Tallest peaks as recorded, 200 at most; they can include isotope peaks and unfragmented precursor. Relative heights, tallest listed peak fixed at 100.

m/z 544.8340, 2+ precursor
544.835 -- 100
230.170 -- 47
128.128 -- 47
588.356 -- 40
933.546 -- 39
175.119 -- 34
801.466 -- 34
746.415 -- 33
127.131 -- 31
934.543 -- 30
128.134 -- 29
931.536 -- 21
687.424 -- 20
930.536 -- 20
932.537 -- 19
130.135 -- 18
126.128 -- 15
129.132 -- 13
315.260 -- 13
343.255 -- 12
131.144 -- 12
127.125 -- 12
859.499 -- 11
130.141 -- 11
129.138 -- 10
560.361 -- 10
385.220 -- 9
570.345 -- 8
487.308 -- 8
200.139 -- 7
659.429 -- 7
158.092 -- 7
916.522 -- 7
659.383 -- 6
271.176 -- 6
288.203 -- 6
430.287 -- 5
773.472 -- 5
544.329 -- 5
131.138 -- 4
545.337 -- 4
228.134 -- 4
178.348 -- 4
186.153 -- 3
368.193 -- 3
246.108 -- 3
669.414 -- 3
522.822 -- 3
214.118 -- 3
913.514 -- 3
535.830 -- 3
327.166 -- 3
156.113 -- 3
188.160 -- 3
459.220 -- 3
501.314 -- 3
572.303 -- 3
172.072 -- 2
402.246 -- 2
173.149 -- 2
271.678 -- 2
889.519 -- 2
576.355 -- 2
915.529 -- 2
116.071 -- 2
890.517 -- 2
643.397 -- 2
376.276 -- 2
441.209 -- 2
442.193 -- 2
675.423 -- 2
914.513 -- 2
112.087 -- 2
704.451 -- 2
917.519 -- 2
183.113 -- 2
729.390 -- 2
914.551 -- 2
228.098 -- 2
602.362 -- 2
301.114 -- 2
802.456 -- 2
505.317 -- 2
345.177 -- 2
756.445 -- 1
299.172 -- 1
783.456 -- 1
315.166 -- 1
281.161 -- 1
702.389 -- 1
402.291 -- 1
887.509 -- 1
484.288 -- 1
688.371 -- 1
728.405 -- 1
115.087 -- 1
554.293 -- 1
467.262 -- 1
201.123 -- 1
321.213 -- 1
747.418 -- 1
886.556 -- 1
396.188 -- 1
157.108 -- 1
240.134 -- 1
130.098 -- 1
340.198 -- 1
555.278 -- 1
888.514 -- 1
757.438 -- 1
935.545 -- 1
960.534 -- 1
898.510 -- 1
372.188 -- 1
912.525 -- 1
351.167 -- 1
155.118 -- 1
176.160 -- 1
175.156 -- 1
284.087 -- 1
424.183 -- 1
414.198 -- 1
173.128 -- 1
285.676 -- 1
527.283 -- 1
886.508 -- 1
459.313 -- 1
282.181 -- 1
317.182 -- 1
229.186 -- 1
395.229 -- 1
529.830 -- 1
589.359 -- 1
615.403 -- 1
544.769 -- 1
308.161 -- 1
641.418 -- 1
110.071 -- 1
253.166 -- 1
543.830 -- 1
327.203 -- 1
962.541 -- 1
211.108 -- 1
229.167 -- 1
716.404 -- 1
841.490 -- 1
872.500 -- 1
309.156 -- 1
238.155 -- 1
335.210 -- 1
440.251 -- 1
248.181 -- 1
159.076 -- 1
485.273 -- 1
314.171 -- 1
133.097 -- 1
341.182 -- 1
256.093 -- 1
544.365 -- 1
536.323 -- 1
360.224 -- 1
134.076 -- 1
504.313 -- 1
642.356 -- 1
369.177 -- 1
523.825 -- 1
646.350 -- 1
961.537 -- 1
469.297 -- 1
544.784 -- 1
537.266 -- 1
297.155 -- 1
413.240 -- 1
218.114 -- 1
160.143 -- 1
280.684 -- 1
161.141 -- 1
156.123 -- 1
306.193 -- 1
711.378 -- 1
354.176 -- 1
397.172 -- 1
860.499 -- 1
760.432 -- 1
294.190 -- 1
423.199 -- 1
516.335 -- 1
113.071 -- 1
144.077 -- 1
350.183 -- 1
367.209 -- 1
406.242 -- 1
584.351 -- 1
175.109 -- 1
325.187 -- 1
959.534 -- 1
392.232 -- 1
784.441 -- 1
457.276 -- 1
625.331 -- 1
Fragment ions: 175.12 y1 +R, 288.20 y2 +I, 402.25 y3 +N, 501.31 y4 +V, 602.36 y5 +T, 659.38 y6 +G, 746.42 y7 +S, 343.26 b1 +[TMT6plex]-I, 430.29 b2 +S, 487.31 b3 +G, 588.36 b4 +T, 687.42 b5 +V, 801.47 b6 +N, 914.55 b7 +I, 157.11 y1-H2O, 158.09 y1-NH3, 271.18 y2-NH3, 385.22 y3-NH3, 484.29 y4-NH3, 584.35 y5-H2O, 642.36 y6-NH3, 728.41 y7-H2O, 729.39 y7-NH3, 469.30 b3-H2O, 570.35 b4-H2O, 669.41 b5-H2O, 783.46 b6-H2O, 784.44 b6-NH3, 315.26 a1, 402.29 a2, 459.31 a3, 560.36 a4, 659.43 a5, 773.47 a6, 886.56 a7, 535.83 precursor-H2O^2, 536.32 precursor-NH3^2, 544.84 precursor^2, 159.08 internal GT, 173.13 internal TV-CO, 183.11 internal TV-H2O, 200.14 internal NI-CO, 201.12 internal TV, 214.12 internal VN, 228.10 internal SGT-H2O, 228.13 internal NI, 246.11 internal SGT, 297.16 internal TVN-H2O, 315.17 internal TVN, 327.20 internal VNI, 345.18 internal SGTV, 372.19 internal GTVN, 112.09 R-NH3 immonium, 230.17 whole tag, 126.13 reporter, 127.13 reporter, 127.13 reporter, 128.13 reporter, 128.13 reporter, 129.13 reporter, 129.14 reporter, 130.14 reporter, 130.14 reporter, 131.14 reporter, 131.14 reporter, 545.34 precursor^2 isotope, 589.36 b4 isotope, 747.42 y7 isotope
Possible identities:
- [TMT6plex]-ISGTVNIR (0.99)
Monoisotopic mass: 1087.6552 Da | Matched intensity: 70% | Protein: Threonine--tRNA ligase 1, cytoplasmic (TARS1, P26639) | Position in protein: 682-689 | Observed mass: 1087.653 Da | Stretches of unproven order: none

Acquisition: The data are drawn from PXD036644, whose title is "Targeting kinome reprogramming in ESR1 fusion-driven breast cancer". The study's record names Homo sapiens and Mus musculus. Conditions of this sample: material: patient-derived xenograft tumor; clinical group: ER-positive breast cancer; fraction: 05. Digestion was done with trypsin. Run on LTQ Orbitrap, fragmented with HCD.